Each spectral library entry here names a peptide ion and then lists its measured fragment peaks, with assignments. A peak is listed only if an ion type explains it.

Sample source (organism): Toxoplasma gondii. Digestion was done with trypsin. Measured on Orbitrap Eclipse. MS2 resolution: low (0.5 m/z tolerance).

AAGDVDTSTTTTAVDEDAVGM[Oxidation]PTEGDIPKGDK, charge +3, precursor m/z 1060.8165
{115.07, 14} a2 | {129.12, 6} y1-18 | {143.07, 26} b2 | {200.15, 10} b3 |
{244.14, 15} y2-18 | {315.16, 52} b4 | {319.23, 15} y3 | {414.27, 17} b5 |
{526.32, 9} y5-18 | {529.28, 12} b6 | {530.30, 13} y10(2+) | {544.38, 100} y5 |
{545.36, 34} y5+i | {579.00, 29} y11(2+) | {612.36, 6} b7-18 | {630.31, 11} b7 |
{657.49, 33} y6 | {658.45, 13} y6+i | {699.30, 7} b8-18 | {772.49, 7} y7 |
{829.55, 24} y8 | {830.60, 11} y8+i | {958.58, 13} y9 | {959.56, 8} y9+i |
{1030.72, 6} y20(2+) | {1122.64, 7} y22-18(2+) | {1131.91, 10} y22(2+) | {1139.70, 7} y11-17 |
{1156.67, 81} y11 | {1157.66, 47} y11+i | {1182.40, 8} y23(2+) | {1192.70, 7} b13 |
{1232.90, 10} y24(2+) | {1276.34, 12} y25(2+) | {1360.81, 30} y13 | {1361.78, 29} y13+i |
{1384.44, 19} y27(2+) | {1459.78, 8} y14
Match probability: 0.99

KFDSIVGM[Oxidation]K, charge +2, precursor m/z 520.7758
{86.12, 77} imm(L/I) | {101.00, 14} a1 | {120.09, 14} imm(F) | {129.10, 88} y1-18 |
{147.04, 35} y1 | {258.18, 13} b2-18 | {276.25, 13} b2 | {294.11, 14} y2 |
{351.13, 21} y3 | {374.17, 11} b3-17 | {391.16, 9} b3 | {450.30, 18} y4 |
{512.10, 100} precursor-18(2+) | {650.48, 19} y6 | {765.53, 29} y7 | {912.51, 26} y8 |
{913.43, 11} y8+i
Match probability: 0.99

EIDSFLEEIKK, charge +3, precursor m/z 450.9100
{120.09, 100} imm(F) | {129.23, 82} y1-18 | {147.09, 22} y1 | {215.15, 36} a2 |
{275.21, 21} y2 | {344.43, 8} b6-18(2+) | {380.36, 17} y6(2+) | {388.33, 16} y3 |
{454.07, 33} y7(2+) | {497.42, 21} y8(2+) | {517.46, 20} y4 | {554.88, 20} y9(2+) |
{646.45, 51} y5 | {647.51, 20} y5+i | {759.61, 46} y6
Match probability: 0.99

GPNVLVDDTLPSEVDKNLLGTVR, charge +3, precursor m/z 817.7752
{127.13, 11} a2 | {155.04, 6} b2 | {175.17, 7} y1 | {269.15, 22} b3 |
{340.21, 47} a4 | {368.22, 31} b4 | {369.23, 7} b4+i | {432.40, 12} y4 |
{453.30, 19} a5 | {464.28, 17} b5-17 | {465.18, 7} b5-17+i | {481.36, 19} b5 |
{482.33, 7} b5+i | {545.38, 12} y5 | {563.44, 7} b6-17 | {580.34, 6} b6 |
{658.52, 10} y6 | {714.70, 100} y13(2+) | {812.12, 10} precursor-18(3+) | {821.82, 16} y15(2+) |
{879.35, 18} y16(2+) | {900.63, 12} y8 | {936.93, 68} y17(2+) | {986.41, 84} y18(2+) |
{1015.66, 7} y9 | {1042.97, 88} y19(2+) | {1114.75, 10} y10 | {1115.74, 6} y10+i |
{1330.89, 6} y12 | {1331.79, 6} y12+i | {1410.86, 6} y13-17 | {1427.94, 68} y13 |
{1428.92, 53} y13+i
Match probability: 0.99

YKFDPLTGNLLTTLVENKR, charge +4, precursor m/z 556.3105
{120.05, 28} imm(F) | {136.10, 30} imm(Y) | {175.14, 40} y1 | {326.27, 43} b5(2+) |
{383.06, 33} b6(2+) | {411.27, 29} a3 | {417.40, 21} y3 | {536.28, 16} b4-18 |
{537.38, 69} y9(2+) | {546.41, 52} y4 | {547.45, 19} y4+i | {554.25, 46} b4 |
{594.11, 32} y10(2+) | {645.45, 68} y5 | {646.45, 21} y5+i | {651.35, 81} b5 |
{652.42, 27} b5+i | {679.72, 57} y12(2+) | {730.25, 100} y13(2+) | {758.58, 32} y6 |
{759.52, 15} y6+i | {764.46, 30} b6 | {765.53, 17} b6+i | {859.60, 53} y7 |
{860.53, 36} y7+i | {960.67, 90} y8 or b17(2+) | {1073.78, 31} y9
Match probability: 0.99